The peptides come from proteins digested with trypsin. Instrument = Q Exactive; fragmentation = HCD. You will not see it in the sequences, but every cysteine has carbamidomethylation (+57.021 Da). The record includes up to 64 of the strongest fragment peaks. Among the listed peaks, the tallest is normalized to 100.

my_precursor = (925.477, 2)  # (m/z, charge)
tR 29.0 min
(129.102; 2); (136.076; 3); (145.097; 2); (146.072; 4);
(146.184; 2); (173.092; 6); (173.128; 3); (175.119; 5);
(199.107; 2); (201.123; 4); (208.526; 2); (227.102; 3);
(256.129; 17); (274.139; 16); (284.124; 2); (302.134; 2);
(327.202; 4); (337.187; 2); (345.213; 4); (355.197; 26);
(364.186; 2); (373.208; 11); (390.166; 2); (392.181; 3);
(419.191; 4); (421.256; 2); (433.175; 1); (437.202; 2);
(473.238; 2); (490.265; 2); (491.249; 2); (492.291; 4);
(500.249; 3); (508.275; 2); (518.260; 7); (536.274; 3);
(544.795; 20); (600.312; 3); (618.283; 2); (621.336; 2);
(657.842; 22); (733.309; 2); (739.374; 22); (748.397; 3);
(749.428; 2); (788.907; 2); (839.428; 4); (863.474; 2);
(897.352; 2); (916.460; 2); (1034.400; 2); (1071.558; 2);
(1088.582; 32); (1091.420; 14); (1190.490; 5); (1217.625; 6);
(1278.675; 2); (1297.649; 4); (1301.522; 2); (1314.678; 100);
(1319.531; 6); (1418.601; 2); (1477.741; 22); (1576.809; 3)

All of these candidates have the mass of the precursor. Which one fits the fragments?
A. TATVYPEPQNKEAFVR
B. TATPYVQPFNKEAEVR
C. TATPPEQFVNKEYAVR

Answer: A (TATVYPEPQNKEAFVR). Match counts for b and y ions: 20 for A, 7 for B and 6 for C.

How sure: near certain, 99%
Peak annotations: 136.076 imm. Y, 145.097 a2, 173.092 b2, 173.128 internal TV-CO, 175.119 y1, 199.107 internal PE-CO, 201.123 internal TV, 227.102 internal PE, 256.129 b3-H2O, 274.139 b3, 345.213 a4, 355.197 b4-H2O, 364.186 internal TVY, 373.208 b4, 390.166 internal YPE, 421.256 y3, 492.291 y4, 500.249 internal QNKE, 508.275 a5, 518.260 b5-H2O, 536.274 b5, 544.795 y9++, 600.312 y10-H2O++, 621.336 y5, 657.842 y11++, 739.374 y12++, 749.428 y6, 788.907 y13++, 839.428 y14++, 863.474 y7, 1071.558 y9-NH3, 1088.582 y9, 1217.625 y10, 1297.649 y11-NH3, 1314.678 y11, 1477.741 y12, 1576.809 y13